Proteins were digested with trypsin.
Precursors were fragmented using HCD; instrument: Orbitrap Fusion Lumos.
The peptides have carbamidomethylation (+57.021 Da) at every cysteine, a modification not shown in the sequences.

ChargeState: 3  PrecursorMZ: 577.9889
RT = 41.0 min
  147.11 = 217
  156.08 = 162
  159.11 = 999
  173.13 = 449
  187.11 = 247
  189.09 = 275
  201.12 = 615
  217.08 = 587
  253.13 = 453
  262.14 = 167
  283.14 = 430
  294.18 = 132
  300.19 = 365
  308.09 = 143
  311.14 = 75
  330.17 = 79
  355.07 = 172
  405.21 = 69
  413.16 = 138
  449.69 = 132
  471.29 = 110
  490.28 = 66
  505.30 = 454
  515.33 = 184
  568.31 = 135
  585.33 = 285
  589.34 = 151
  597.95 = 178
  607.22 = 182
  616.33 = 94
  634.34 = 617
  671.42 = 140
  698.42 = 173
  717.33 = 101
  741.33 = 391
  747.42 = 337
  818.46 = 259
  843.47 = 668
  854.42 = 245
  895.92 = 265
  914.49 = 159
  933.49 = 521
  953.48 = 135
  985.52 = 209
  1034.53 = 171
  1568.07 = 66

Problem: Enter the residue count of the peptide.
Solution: It contains 17 residues.

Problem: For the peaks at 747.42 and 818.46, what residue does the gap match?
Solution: For a gap of 71.04, the match is alanine (A), with residue mass 71.04.

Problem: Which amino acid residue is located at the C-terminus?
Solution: Lysine, i.e. K.

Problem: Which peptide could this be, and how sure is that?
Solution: KTVAANLTDALEGSTLK
Est. probability: 0.99
Other candidates: n/a

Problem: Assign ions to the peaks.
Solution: 147.11 is y(1), 330.17 is internal-LTD, 471.29 is b(5), 505.30 is y(5), 568.31 is b(6)-NH3, 585.33 is b(6), 616.33 is y(6)-H2O, 634.34 is y(6), 698.42 is b(7), 747.42 is y(7), 818.46 is y(8), 914.49 is b(9), 933.49 is y(9), 985.52 is b(10), 1034.53 is y(10)

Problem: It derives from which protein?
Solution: Cytochrome bc1 complex Rieske iron-sulfur subunit (qcrA, I7GD61), residues 175 to 191; number of other genes with the same peptide: 1.

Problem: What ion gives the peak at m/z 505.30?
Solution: The annotation at m/z 505.30 is y(5), which stands for the last 5 residues (GSTLK), charge 1+.